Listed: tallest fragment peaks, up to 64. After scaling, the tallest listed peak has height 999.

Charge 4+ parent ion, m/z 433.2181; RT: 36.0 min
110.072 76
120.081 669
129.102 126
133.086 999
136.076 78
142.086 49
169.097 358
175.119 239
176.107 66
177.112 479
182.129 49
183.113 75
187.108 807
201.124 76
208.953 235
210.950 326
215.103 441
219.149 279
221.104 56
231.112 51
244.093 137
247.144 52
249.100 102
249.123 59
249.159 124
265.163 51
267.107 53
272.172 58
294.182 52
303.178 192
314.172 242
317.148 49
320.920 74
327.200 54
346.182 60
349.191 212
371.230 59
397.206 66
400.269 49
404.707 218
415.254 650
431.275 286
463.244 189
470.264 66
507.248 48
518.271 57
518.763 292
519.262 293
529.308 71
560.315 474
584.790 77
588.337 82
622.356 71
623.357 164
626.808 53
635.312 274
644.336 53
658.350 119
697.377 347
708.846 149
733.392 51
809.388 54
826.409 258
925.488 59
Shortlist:
1. VDVFTDQVEHEKQR, 99%
Chemical formula: C74H116N22O26; Precursor mass error: +0.1 ppm; Bonds covered: 11 of 13
Fragment annotation:
- 175.119: y1+
- 303.178: y2+
- 431.275: y3+
- 560.315: y4+
- 697.377: y5+
- 349.191: y5++
- 826.409: y6+
- 925.488: y7+
- 463.244: y7++
- 584.790: y9++
- 635.312: y10++
- 708.846: y11++
- 215.103: b2+
- 314.172: b3+
- 809.388: y6-NH3+
- 404.707: y6-H2O++
- 518.271: y8-H2O++
- 518.763: y8-NH3++
- 626.808: y10-NH3++
- 187.108: a2+
- 219.149: internal VF-CO
- 231.112: internal FT-H2O
- 244.093: internal DQ
- 247.144: internal VF
- 249.100: internal EH-H2O
- 249.123: internal FT
- 267.107: internal EH
- 110.072: immonium H
- 120.081: immonium F
- 519.262: y8-NH3++ M+1

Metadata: Species: Homo sapiens. The digesting enzyme was trypsin. Fragmented using HCD.